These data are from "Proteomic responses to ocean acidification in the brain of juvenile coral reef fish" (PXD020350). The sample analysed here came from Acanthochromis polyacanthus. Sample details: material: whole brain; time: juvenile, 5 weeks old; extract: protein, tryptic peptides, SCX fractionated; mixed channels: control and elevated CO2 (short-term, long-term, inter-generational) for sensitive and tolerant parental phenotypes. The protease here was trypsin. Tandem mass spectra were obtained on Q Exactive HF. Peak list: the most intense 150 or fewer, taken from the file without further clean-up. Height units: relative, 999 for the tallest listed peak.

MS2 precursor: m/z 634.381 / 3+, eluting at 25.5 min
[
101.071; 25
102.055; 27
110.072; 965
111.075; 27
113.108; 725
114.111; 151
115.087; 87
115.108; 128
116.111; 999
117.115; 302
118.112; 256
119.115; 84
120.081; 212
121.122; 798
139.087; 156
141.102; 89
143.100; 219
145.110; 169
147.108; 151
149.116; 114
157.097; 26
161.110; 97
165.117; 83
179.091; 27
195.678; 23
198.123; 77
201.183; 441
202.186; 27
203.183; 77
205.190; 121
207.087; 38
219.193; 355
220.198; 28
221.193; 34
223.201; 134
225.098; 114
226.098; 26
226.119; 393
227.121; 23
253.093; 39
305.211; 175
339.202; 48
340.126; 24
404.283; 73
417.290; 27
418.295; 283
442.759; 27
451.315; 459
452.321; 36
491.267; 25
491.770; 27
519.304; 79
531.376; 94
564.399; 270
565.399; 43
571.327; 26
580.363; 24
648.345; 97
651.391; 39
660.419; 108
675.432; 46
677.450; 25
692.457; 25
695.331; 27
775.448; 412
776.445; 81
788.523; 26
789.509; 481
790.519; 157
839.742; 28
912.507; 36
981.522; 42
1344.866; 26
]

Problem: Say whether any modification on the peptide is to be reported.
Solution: Yes. What should be reported: an iTRAQ 8-plex tag on the N-terminus and an iTRAQ 8-plex tag on K11.

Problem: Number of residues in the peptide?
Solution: It contains 11 residues.

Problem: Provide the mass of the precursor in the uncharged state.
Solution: In daltons, 1900.121, from (m/z − 1.00728) × 3.

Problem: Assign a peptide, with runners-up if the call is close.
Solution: (itraq8)-ILEDHSLPQIK(itraq8)
Chance of being right: 0.99

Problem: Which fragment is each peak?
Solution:
tag reporter 116.111
H immonium 110.072
tag reporter 121.122
tag reporter 113.108
y4 789.509
y1 451.315
b4 775.448
PQ internal 226.119
tag reporter 117.115
b1 418.295
y2 564.399
tag reporter 118.112
tag ion 305.211
y4 isotope 790.519
tag reporter 114.111
tag reporter 115.108
HS internal 225.098
b3 660.419
b2 531.376
tag reporter 119.115
b4 isotope 776.445
PQ-CO internal 198.123
LPQ internal 339.202
y3-NH3 675.432
y2 isotope 565.399
b6-H2O 981.522
DH internal 253.093
HS-H2O internal 207.087
y1 isotope 452.321
b5 912.507
b6-H2O 2+ isotope 491.770
H immonium isotope 111.075
E immonium 102.055
HS internal isotope 226.098
b6-H2O 2+ 491.267
Q immonium 101.071
y3 692.457
DHS internal 340.126
PQ internal isotope 227.121

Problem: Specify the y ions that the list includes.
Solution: y1, y2, y3 and y4.

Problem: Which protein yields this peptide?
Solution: Pyruvate dehydrogenase E1 component subunit beta (A0A3Q1G485), residues 338 to 348; the same sequence is also encoded elsewhere (other genes: 1).